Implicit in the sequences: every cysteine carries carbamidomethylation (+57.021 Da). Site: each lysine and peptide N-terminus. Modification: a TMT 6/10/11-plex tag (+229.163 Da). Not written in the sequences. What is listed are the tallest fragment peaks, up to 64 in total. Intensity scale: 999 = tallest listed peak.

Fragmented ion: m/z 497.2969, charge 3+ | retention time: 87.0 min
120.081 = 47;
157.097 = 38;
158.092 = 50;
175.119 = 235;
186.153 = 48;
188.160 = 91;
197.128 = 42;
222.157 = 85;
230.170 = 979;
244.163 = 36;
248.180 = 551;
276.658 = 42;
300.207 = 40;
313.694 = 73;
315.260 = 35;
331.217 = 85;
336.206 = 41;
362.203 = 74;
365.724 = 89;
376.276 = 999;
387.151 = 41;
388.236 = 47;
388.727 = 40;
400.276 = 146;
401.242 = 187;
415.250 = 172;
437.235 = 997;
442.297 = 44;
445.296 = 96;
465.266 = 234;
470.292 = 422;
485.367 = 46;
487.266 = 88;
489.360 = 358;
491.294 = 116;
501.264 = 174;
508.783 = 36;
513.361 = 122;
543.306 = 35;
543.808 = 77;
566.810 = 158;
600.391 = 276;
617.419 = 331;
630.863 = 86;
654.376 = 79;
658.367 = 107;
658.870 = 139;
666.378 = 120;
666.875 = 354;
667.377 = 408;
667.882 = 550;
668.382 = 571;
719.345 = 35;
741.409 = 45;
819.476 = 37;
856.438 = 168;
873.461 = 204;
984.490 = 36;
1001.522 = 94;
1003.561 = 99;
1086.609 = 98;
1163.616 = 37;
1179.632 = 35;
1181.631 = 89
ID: TRPSSDQLK
Probability correct: 0.99
Not ruled out: none in contention
Mods: only the fixed ones | Theoretical neutral mass: 1488.8666 Da | Precursor error: +1.5 ppm | Bonds covered: 6 of 8 | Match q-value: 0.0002 | Organism: Homo sapiens | Measured neutral mass: 1488.869 Da
Marked peaks: 230.170 = tag ion, 244.163 = b2 2+, 331.217 = b1, 336.206 = b4 2+, 376.276 = y1, 387.151 = int(PSSD), 437.235 = b6 2+, 470.292 = b2-NH3, 489.360 = y2, 491.294 = parent-H2O 3+, 501.264 = b7 2+, 600.391 = y3-NH3, 617.419 = y3, 654.376 = b4-NH3, 741.409 = b5-NH3, 819.476 = y5, 856.438 = b6-NH3, 873.461 = b6, 984.490 = b7-NH3, 1001.522 = b7, 1003.561 = y7

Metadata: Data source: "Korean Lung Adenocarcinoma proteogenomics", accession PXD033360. The origin of the sample is Homo sapiens. Peptides were generated by digestion with trypsin. Fragmentation by HCD; spectra measured on Q Exactive.